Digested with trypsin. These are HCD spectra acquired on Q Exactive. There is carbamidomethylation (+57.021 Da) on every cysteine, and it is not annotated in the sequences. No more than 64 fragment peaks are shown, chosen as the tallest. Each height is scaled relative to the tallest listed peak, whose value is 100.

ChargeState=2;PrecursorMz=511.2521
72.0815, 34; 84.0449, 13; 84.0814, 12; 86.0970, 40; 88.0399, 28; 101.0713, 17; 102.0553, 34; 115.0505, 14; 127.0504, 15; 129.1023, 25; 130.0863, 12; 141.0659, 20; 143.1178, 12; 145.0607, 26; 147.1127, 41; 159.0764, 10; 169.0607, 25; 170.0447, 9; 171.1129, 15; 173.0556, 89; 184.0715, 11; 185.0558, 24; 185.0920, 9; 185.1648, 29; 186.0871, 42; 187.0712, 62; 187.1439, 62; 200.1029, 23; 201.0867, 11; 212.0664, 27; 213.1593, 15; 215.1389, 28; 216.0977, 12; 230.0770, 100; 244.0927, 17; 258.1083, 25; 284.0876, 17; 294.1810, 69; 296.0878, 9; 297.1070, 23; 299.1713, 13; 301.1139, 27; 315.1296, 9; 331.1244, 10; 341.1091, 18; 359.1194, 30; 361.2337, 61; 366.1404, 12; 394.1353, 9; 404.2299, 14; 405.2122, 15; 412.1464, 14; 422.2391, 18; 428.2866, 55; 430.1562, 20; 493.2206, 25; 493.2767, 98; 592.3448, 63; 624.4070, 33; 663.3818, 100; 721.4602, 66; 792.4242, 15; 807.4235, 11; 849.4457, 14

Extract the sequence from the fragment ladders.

The precursor at m/z 511.2521 with charge 2+ has a neutral mass of 1020.490 Da.

y ions read from the C-terminal end; the starting point is water plus a proton (19.018):
y1 147.1127: +128.0949 = K
y2 294.1810: +147.0683 = F
y3 422.2391: +128.0581 = Q
y4 493.2767: +71.0376 = A
y5 592.3448: +99.0681 = V
y6 663.3818: +71.0370 = A
y7 792.4242: +129.0424 = E
y8 849.4457: +57.0215 = G
Subtract the last y ion from the whole peptide (MH+): 172.05 = a gap, perhaps D + G

b ions, from the N-terminus, starting at a proton (1.007):
b2 173.0556: +172.0483 = a gap, perhaps D + G
b3 230.0770: +57.0214 = G
b4 359.1194: +129.0424 = E
b5 430.1562: +71.0368 = A

Combined: [gap 172.0483]GEAVAQFK. These steps give only the mass of each gap.

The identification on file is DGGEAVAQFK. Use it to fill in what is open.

The gap of 172.0483 is DG, calculated 172.048.
Total: 1020.488 Da calculated, 1020.490 Da from the precursor.

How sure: 0.99
Fragment ions: immonium V (72.0815), immonium E-H2O (84.0449), immonium K-NH3 (84.0814), a(1) (88.0399), immonium Q (101.0713), immonium E (102.0553), internal GG (115.0505), y(1)-H2O (129.1023), y(1)-NH3 (130.0863), internal AV-CO (143.1178), a(2) (145.0607), y(1) (147.1127), internal GE-CO (159.0764), internal GE-H2O (169.0607), internal AV (171.1129), b(2) (173.0556), internal GE (187.0712), internal AQ (200.1029), internal EA (201.0867), b(3)-H2O (212.0664), b(3) (230.0770), internal GGE (244.0927), internal GEA (258.1083), y(2) (294.1810), internal VAQ (299.1713), internal GGEA (315.1296), a(4) (331.1244), b(4)-H2O (341.1091), b(4) (359.1194), y(3)-H2O (404.2299), y(3)-NH3 (405.2122), b(5)-H2O (412.1464), y(3) (422.2391), b(5) (430.1562), y(4) (493.2767), y(5) (592.3448), y(6) (663.3818), y(7) (792.4242), y(8) (849.4457)
Likely interfering peptide: ANDPPVPLAK [z=2] - b(2) (186.0871), b(3) (301.1139), y(4) (428.2866), y(6) (624.4070), y(7) (721.4602)